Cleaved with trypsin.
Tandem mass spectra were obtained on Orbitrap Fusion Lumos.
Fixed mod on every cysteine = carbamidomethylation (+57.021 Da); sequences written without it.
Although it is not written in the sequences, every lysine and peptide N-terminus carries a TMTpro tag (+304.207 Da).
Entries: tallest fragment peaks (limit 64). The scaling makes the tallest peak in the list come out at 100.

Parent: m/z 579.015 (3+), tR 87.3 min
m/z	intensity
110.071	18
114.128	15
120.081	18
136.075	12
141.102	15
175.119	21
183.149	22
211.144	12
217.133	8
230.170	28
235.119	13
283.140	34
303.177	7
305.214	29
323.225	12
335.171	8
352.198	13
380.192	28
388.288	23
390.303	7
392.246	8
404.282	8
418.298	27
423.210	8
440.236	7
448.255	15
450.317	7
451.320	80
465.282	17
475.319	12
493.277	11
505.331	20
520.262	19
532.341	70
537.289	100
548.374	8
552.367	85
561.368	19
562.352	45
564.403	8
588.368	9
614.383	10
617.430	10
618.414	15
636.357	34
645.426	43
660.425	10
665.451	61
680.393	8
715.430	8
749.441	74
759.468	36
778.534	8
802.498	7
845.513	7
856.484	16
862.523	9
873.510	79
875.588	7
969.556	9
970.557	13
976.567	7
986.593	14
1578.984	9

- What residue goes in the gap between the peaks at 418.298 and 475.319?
  For a gap of 57.021, the match is glycine (G), with residue mass 57.021.

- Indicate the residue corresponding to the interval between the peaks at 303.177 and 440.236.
  Here the gap is 137.059, a match for histidine (H) with its residue mass of 137.059.

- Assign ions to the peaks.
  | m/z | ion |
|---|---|
| 110.07 | immonium H |
| 175.12 | y1 |
| 235.12 | internal-PH |
| 303.18 | y2 |
| 305.21 | intact tag |
| 390.30 | a1 |
| 418.30 | b1 |
| 423.21 | y3-17 |
| 440.24 | y3 |
| 475.32 | b2 |
| 520.26 | y4-17 |
| 532.34 | b3 |
| 537.29 | y4 |
| 617.43 | a4 |
| 636.36 | y5 |
| 645.43 | b4 |
| 749.44 | y6 |
| 759.47 | b5 |
| 845.51 | a6 |
| 856.48 | b6-17 |
| 862.52 | y7 |
| 873.51 | b6 |
| 976.57 | y8 |
| 986.59 | b7 |

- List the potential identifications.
  LGGINNILVPHQR [almost certain]

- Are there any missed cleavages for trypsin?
  No.